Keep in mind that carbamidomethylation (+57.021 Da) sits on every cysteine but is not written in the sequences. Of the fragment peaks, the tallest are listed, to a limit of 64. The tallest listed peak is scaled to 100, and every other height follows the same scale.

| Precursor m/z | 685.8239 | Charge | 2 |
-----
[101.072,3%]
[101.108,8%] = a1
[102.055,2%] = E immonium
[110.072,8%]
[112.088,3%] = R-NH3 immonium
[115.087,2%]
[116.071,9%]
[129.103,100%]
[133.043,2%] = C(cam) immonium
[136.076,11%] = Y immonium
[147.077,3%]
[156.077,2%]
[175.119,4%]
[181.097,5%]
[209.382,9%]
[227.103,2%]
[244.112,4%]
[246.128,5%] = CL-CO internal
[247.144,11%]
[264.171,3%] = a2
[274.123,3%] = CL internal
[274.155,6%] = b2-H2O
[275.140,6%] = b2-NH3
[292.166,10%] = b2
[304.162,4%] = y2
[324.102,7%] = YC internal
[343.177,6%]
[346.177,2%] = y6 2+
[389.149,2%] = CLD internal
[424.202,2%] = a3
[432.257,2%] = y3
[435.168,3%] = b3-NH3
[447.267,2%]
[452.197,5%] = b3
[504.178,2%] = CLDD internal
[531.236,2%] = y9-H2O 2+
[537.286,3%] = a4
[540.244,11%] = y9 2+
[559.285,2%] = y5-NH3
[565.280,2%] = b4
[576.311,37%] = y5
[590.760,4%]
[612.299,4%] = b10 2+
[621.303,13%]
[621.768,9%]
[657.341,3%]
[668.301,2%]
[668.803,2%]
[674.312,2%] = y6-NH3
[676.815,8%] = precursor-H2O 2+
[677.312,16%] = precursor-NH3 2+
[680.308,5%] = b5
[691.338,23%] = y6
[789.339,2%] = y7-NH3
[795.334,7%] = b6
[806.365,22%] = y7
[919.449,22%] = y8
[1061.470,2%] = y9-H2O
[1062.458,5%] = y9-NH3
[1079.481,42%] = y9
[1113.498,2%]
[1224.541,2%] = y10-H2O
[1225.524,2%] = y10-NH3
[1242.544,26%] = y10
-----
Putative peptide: KYCLDDGSKRE (high, 99%)
Mods: only the fixed ones
Molecular formula: C56H91N17O21S
Error: +2.6 ppm
Matched intensity: 62%
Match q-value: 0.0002
Taxon: Macrostomum lignano
Observed mass: 1369.633 Da
Order not shown by the fragments: G7-S8

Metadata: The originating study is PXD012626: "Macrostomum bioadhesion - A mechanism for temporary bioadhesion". The sample originates from Macrostomum lignano. Proteolytic enzyme: Lys-N. The fragmentation method was HCD, and the measurements were made on Q Exactive.